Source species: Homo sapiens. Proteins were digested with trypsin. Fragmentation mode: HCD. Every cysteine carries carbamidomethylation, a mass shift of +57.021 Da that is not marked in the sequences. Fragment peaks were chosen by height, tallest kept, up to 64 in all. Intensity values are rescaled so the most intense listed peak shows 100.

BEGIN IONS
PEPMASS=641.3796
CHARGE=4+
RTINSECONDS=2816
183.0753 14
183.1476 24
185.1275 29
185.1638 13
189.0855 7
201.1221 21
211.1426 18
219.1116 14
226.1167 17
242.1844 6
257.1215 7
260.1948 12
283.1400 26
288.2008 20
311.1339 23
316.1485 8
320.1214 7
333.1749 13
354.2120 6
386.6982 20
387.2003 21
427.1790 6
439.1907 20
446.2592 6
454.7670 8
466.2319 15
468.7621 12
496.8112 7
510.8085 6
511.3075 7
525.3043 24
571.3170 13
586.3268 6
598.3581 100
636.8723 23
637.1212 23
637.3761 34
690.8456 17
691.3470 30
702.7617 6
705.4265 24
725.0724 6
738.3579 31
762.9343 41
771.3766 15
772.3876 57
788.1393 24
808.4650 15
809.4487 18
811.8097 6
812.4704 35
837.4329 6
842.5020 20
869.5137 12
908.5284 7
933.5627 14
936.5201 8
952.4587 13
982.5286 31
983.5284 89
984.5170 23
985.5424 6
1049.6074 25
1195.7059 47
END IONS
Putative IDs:
* EAGAQLKKLVDTLPQKPRESIIK	0.90
Mods: none
Formula: C114H200N32O34
Share of listed intensity explained: 41%
Bonds covered: 9 of 22
Taxon: Homo sapiens
Neutral mass: 2561.489 Da
Fragment ions: 183.0753 (b2-H2O), 242.1844 (y2-H2O), 257.1215 (GAQ internal), 260.1948 (y2), 311.1339 (b4-H2O), 316.1485 (VDT internal), 354.2120 (PQK internal), 439.1907 (b5-H2O), 510.8085 (b10-H2O++), 511.3075 (b10-NH3++), 598.3581 (y10++), 636.8723 (precursor-H2O++++), 637.1212 (precursor-NH3++++), 637.3761 (precursor-NH3++++ isotope), 702.7617 (y18+++), 705.4265 (y12++), 762.9343 (y13++), 788.1393 (y21+++), 808.4650 (b8-H2O), 809.4487 (b8-NH3), 811.8097 (y22+++), 812.4704 (y14++), 842.5020 (y7), 1195.7059 (y10)